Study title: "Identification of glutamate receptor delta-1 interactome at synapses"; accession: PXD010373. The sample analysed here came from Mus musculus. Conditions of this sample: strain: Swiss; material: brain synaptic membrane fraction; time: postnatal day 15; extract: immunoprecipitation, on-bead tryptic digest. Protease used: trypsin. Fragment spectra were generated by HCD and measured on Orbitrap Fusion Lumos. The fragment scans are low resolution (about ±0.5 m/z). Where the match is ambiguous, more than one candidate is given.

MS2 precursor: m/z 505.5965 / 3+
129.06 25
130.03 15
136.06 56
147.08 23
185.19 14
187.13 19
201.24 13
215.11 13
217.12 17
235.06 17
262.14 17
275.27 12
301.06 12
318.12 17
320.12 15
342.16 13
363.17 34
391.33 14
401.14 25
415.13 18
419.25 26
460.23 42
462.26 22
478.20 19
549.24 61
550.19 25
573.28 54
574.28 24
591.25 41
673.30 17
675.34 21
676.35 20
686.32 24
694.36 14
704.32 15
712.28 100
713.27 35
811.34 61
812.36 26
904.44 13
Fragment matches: 147.08 (y1 +K) | 262.14 (y2 +D) | 363.17 (y3 +T) | 462.26 (y4 +V) | 549.24 (y5 +S) | 275.27 (y5^2) | 712.28 (y6 +Y) | 811.34 (y7 +V) | 478.20 (b5) | 591.25 (b6 +L) | 704.32 (b7 +I) | 129.06 (y1-18) | 694.36 (y6-18) | 460.23 (b5-18) | 573.28 (b6-18) | 686.32 (b7-18) | 136.06 (Imm-Y) | 550.19 (y5+i) | 574.28 (b6-18+i) | 713.27 (y6+i) | 812.36 (y7+i)
Likeliest peptide: TGDGFLIVYSVTDK (0.99)
PTMs: none; Formula: C69H107N15O23; Intensity explained: 70%; Bonds covered: 9 of 13; Protein: Ras-related protein M-Ras (Mras, O08989); Species: Mus musculus; Observed mass: 1513.768 Da